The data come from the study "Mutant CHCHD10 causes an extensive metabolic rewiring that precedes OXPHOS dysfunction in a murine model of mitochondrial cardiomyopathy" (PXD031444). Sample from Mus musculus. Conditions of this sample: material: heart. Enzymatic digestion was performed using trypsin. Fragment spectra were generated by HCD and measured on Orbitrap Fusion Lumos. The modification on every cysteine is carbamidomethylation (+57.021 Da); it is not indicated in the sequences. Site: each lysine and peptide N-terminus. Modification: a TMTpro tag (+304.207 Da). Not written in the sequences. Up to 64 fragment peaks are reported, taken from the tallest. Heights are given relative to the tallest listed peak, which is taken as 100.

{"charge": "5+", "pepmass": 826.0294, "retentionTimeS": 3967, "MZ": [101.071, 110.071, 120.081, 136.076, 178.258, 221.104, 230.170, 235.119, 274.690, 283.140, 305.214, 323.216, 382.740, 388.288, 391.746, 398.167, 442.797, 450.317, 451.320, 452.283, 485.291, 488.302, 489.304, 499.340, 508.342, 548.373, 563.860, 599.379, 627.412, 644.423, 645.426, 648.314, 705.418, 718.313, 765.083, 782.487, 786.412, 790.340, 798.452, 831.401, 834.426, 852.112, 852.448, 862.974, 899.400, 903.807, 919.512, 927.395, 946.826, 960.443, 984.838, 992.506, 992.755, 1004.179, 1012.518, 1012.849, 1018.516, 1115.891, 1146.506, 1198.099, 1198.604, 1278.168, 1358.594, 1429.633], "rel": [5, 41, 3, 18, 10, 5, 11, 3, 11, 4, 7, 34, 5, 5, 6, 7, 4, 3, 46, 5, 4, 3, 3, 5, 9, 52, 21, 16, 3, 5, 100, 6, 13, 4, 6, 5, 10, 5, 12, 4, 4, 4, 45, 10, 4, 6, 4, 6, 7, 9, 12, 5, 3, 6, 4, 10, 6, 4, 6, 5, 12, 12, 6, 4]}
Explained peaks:
- 451.320: y(1) +K
- 548.373: y(2) +P
- 274.690: y(2)²⁺
- 645.426: y(3) +P
- 323.216: y(3)²⁺
- 782.487: y(4) +H
- 391.746: y(4)²⁺
- 786.412: y(11)²⁺
- 452.283: b(1) +F
- 442.797: b(2)²⁺ +K
- 499.340: b(3)²⁺ +L
- 563.860: b(4)²⁺ +E
- 599.379: b(5)²⁺ +A
- 705.418: b(7)²⁺ +PD
- 798.452: b(9)²⁺ +AD
- 862.974: b(10)²⁺ +E
- 919.512: b(11)²⁺ +L
- 765.083: b(15)³⁺
- 1278.168: b(17)²⁺ +FD
- 852.448: b(17)³⁺
- 903.807: b(19)³⁺ +PG
- 984.838: b(21)³⁺ +QD
- 1018.516: b(22)³⁺ +T
- 627.412: y(3)-H2O
- 235.119: internal HP
- 283.140: internal PGQ
- 398.167: internal DPGQ
- 718.313: internal PRSDFD
- 101.071: Imm-Q
- 110.071: Imm-H
- 120.081: Imm-F
- 136.076: Imm-Y
- 305.214: tag ion
Possible sequences: {"FKLEAPDADELPRSDFDPGQDTYQHPPK": 0.90}
Molecular formula: C167[13C]21H284N40[15N]6O57 | Theoretical neutral mass: 4125.1265 Da | Intensity explained: 75% | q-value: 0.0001 | Measured neutral mass: 4125.111 Da | Order taken from the database: P6-D7, A8-D9, P12-D15, F16-D17, P18-G19, Q20-D21, Y23-Q24